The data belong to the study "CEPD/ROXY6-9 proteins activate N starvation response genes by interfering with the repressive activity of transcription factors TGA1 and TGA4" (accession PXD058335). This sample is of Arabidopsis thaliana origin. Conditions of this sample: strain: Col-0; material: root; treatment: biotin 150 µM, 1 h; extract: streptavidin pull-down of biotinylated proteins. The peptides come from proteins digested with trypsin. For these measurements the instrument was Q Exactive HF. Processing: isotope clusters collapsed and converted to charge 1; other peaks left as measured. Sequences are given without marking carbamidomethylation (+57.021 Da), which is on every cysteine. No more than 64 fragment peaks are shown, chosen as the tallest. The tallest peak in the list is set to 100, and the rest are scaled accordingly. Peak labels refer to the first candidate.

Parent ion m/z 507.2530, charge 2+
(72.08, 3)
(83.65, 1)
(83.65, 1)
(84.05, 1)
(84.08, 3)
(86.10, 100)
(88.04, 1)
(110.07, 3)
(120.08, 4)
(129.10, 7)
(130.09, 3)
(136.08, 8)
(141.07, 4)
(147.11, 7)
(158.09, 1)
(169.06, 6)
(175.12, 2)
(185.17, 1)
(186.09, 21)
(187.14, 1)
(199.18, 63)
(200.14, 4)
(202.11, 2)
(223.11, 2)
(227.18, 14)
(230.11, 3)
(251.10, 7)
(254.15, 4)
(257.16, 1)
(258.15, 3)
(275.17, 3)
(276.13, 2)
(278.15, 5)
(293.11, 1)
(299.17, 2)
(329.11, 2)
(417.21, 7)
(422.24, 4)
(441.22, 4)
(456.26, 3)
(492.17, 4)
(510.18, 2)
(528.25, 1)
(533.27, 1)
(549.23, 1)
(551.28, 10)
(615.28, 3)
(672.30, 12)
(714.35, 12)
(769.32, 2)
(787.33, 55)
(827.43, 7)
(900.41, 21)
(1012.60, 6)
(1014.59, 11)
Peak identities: 147.11 is y1; 278.15 is y2; 441.22 is y3; 528.25 is y4; 615.28 is y5; 672.30 is y6; 787.33 is y7; 900.41 is y8; 227.18 is b2; 129.10 is y1-18; 130.09 is y1-17; 769.32 is y7-18; 199.18 is a2; 223.11 is internal SY-28; 251.10 is internal SY; 84.08 is K-17 immonium; 86.10 is L/I immonium; 88.04 is D immonium; 136.08 is Y immonium
Match: ILDGSSYMK (secure)
Mods: none; Chemical formula: C44H72N10O15S; Explained intensity: 69%; Cleavages seen: 8 of 8; Observed mass: 1012.491 Da; Specificity: one end was not made by the enzyme